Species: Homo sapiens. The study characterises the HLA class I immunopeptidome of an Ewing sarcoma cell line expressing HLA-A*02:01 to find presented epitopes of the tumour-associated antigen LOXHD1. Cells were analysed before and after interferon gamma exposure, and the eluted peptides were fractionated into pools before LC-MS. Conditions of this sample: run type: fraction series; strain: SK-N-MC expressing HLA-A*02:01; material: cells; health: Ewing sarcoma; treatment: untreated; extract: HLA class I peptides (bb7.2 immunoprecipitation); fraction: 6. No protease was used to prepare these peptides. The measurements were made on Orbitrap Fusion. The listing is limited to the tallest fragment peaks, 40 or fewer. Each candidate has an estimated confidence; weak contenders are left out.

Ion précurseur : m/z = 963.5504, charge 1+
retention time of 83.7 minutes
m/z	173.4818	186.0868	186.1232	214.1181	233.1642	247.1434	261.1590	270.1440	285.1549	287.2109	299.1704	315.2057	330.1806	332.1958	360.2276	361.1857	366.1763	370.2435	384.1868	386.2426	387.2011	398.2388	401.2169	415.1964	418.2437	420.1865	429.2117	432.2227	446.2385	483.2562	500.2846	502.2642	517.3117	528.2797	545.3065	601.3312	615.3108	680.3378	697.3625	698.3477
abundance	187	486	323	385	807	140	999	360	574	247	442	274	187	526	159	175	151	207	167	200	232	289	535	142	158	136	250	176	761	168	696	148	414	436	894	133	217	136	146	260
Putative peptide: FLANVSTVL
Match confidence: good
Modified residues: none
Elemental formula: C45H74N10O13
Theoretical neutral mass: 962.5437 Da
Precursor error: -0.6 ppm
Protein's organism: Bos taurus
Measured neutral mass: 962.543 Da
Order taken from the database: F1-L2, S6-L9
Matched peaks:
mz,ion
261.16,b2
332.20,b3
446.24,b4
545.31,b5
429.21,b4-NH3
528.28,b5-NH3
615.31,b6-NH3
233.16,a2
418.24,a4
517.31,a5
285.15,ANV internal
299.17,LAN internal
398.24,LANV internal